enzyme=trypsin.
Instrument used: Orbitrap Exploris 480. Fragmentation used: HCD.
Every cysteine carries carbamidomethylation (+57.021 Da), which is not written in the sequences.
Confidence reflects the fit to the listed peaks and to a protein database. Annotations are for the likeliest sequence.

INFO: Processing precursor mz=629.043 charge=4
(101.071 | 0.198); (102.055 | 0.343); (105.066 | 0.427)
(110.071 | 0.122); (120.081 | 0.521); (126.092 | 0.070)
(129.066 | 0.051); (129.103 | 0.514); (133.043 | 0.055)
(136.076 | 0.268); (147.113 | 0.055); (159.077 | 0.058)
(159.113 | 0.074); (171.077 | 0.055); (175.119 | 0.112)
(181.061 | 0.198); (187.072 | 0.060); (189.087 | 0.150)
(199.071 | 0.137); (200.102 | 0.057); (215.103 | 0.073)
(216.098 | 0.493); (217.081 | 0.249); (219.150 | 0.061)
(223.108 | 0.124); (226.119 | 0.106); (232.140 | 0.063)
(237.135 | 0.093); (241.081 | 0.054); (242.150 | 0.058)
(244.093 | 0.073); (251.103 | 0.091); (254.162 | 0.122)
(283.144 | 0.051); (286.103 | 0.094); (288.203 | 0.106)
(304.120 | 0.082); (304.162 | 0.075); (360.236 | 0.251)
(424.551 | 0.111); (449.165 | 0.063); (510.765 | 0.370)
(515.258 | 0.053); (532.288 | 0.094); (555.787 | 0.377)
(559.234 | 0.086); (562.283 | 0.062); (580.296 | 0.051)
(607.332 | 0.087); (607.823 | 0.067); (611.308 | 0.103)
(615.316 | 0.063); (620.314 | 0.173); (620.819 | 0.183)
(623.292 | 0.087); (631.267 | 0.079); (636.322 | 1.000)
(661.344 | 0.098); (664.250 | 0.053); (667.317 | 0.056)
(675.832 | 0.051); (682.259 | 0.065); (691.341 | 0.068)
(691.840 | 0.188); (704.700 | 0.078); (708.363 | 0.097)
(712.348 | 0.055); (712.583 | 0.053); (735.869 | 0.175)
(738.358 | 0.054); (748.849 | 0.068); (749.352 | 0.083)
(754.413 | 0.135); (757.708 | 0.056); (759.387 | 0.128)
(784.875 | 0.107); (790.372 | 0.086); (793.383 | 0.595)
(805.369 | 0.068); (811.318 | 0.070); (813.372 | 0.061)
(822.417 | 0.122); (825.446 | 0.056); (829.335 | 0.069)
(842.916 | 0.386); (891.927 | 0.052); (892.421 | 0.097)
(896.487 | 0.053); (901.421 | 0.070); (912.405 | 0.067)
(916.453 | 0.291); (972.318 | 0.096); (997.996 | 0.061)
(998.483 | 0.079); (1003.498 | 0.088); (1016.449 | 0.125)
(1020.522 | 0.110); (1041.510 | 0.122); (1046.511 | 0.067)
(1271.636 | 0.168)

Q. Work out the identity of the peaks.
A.
m/z 175.12: y1 +R
m/z 232.14: y2 +G
m/z 360.24: y3 +K
m/z 532.29: y5 +GN[Deamidated]
m/z 790.37: y7 +EE
m/z 1046.51: y9 +QK
m/z 1271.64: y11 +PQ
m/z 636.32: y11++
m/z 424.55: y11+++
m/z 735.87: y13++ +AQ
m/z 793.38: y14++ +D
m/z 842.92: y15++ +V
m/z 562.28: y15+++
m/z 916.45: y16++ +F
m/z 611.31: y16+++
m/z 998.00: y17++ +Y
m/z 1041.51: y18++ +S
m/z 216.10: b2 +SQ
m/z 682.26: b6
m/z 829.34: b7 +F
m/z 515.26: y5-NH3
m/z 691.34: y12-H2O++
m/z 691.84: y12-NH3++
m/z 784.88: y14-NH3++
m/z 199.07: b2-NH3
m/z 286.10: b3-NH3
m/z 664.25: b6-H2O
m/z 811.32: b7-H2O
m/z 159.08: int(DA-CO)
m/z 187.07: int(DA)
m/z 189.09: int(SE-CO)
m/z 200.10: int(AQ)
m/z 215.10: int(VD)
m/z 217.08: int(SE)
m/z 223.11: int(SY-CO)
m/z 226.12: int(QP)
m/z 251.10: int(SY)
m/z 101.07: imm(Q)
m/z 102.06: imm(E)
m/z 120.08: imm(F)
m/z 136.08: imm(Y)

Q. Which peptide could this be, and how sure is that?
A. SQSESYFVDAQPQQKEEGN[Deamidated]KGR - 0.95

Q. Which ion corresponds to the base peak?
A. The peak at m/z 636.322 is y11++: the last 11 residues (PQQKEEGNKGR), charge 2+.

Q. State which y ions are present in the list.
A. y1, y2, y3, y5, y7, y9, y11, y13, y14, y15, y16, y17 and y18.